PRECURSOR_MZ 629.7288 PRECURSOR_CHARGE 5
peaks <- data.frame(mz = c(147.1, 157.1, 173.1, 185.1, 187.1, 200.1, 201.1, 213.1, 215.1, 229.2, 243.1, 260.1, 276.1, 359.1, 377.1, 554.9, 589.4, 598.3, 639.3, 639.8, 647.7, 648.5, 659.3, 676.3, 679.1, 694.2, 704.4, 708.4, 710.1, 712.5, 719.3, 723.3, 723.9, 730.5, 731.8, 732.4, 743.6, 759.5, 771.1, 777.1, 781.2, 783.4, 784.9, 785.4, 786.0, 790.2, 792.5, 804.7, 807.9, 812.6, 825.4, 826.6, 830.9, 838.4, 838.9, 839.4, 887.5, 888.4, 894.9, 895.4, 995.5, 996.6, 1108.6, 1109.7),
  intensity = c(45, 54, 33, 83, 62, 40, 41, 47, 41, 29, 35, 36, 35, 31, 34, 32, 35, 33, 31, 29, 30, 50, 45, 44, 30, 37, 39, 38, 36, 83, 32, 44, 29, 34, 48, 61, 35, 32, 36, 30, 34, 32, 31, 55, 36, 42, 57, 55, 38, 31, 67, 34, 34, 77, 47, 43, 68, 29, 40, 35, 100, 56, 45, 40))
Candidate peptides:
#1 EYREKVETELQGVC(+57.02)DTVLGLLDSHLIK | 0.90
Modifications: carbamidomethylation on C14
Molecular formula: C137H226N36O46S
Monoisotopic mass: 3143.6173 Da
Precursor error: -3.1 ppm
Matched intensity: 22%
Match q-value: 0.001
Protein match: 14-3-3 protein sigma (SFN, P31947)
Position in protein: 83-109
Species: Homo sapiens
Residues whose order the peaks leave open: E1-L10, Q11-V13, C14-V17, G19-L20, L21-L25
Matched peaks: {"147.1": "y1", "260.1": "y2", "639.3": "b10^2", "712.5": "y13^2 or y6", "792.5": "y14^2", "825.4": "y7", "826.6": "y7 M+1", "995.5": "y9", "996.6": "y9 M+1", "1108.6": "y10", "1109.7": "y10 M+1"}

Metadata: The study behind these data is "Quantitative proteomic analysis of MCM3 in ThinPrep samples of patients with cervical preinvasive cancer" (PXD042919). Organism: Homo sapiens. Enzymatic digestion was performed using trypsin. Fragment tolerance: 0.5 m/z.